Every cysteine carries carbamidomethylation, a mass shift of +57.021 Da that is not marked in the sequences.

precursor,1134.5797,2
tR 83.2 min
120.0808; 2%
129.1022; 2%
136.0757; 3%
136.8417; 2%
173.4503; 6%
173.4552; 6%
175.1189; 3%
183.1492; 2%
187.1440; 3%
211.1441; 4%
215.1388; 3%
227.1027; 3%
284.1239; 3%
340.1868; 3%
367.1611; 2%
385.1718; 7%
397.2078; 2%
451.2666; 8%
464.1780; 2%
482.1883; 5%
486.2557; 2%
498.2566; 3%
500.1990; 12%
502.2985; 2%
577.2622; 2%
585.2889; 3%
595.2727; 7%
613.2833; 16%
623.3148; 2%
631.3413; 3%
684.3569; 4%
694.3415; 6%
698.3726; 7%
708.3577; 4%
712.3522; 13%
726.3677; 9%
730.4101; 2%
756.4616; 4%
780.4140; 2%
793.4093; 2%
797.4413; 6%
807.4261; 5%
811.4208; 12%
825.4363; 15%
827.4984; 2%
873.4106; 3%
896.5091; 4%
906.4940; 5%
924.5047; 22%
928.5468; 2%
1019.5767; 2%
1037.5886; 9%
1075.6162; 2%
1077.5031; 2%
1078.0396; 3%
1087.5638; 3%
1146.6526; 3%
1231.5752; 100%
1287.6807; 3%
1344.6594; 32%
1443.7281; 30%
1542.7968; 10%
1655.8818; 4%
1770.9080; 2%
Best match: LPEGTDLVVLPGGFSYGDYLR, almost certain
Modifications: none; Chemical formula: C105H158N24O32; Bond coverage: 15 of 20
Peaks accounted for:
ion	m/z
y1 +R	175.1189
y3 +YL	451.2666
y5 +GD	623.3148
y7 +SY	873.4106
y9 +GF	1077.5031
y11 +PG	1231.5752
y12 +L	1344.6594
y13 +V	1443.7281
y14 +V	1542.7968
y15 +L	1655.8818
y16 +D	1770.9080
y20^2	1078.0396
b2 +LP	211.1441
b3 +E	340.1868
b4 +G	397.2078
b5 +T	498.2566
b6 +D	613.2833
b7 +L	726.3677
b8 +V	825.4363
b9 +V	924.5047
b10 +L	1037.5886
b6-H2O	595.2727
b7-H2O	708.3577
b8-H2O	807.4261
b9-H2O	906.4940
b10-H2O	1019.5767
a2	183.1492
a6	585.2889
a7	698.3726
a8	797.4413
a9	896.5091
internal PE	227.1027
internal PEG	284.1239
internal PEGT	385.1718
internal PEGTD	500.1990
imm(F)	120.0808
imm(Y)	136.0757

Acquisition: Species listed for the study: Sulfurospirillum multivorans and Sulfurospirillum cavolei NBRC 109482. Protein cleavage by trypsin. Instrument used: Orbitrap Fusion. Fragmentation used: HCD.